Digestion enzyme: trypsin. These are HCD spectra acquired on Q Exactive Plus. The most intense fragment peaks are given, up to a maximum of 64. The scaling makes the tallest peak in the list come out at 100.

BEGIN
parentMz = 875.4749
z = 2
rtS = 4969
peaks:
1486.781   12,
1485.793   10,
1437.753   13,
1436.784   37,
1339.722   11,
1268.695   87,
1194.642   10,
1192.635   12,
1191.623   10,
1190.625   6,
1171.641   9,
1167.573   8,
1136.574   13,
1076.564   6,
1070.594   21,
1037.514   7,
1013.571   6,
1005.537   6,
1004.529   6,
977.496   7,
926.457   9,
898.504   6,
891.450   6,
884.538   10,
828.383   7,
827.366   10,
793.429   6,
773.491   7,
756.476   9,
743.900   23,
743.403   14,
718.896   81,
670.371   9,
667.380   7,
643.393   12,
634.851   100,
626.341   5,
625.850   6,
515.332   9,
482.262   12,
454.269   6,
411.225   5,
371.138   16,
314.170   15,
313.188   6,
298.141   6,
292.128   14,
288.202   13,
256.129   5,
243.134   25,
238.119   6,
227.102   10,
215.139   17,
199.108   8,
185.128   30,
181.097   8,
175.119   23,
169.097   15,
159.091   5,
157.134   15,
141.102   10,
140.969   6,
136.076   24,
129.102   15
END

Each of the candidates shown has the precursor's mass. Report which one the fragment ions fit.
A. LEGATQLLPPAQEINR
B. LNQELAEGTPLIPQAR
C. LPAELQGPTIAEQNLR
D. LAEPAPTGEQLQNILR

Choice D (LAEPAPTGEQLQNILR). Matched fragment ions of the b and y series: 2 for A, 1 for B, 5 for C and 19 for D.

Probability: 0.99
Marked peaks:
- PA-CO internal, 141.102
- a2, 157.134
- PA internal, 169.097
- y1, 175.119
- PT-H2O internal, 181.097
- b2, 185.128
- PT internal, 199.108
- EP internal, 227.102
- PTG-H2O internal, 238.119
- PTG internal, 256.129
- y2, 288.202
- AEP internal, 298.141
- b3, 314.170
- b4, 411.225
- a5, 454.269
- b5, 482.262
- y4, 515.332
- y11-H2O²⁺, 625.850
- y11-NH3²⁺, 626.341
- y11²⁺, 634.851
- y5, 643.393
- y12²⁺, 670.371
- y13²⁺, 718.896
- y6, 756.476
- y7, 884.538
- y8, 1013.571
- y9, 1070.594
- y10, 1171.641
- y11, 1268.695
- y12, 1339.722
- y13, 1436.784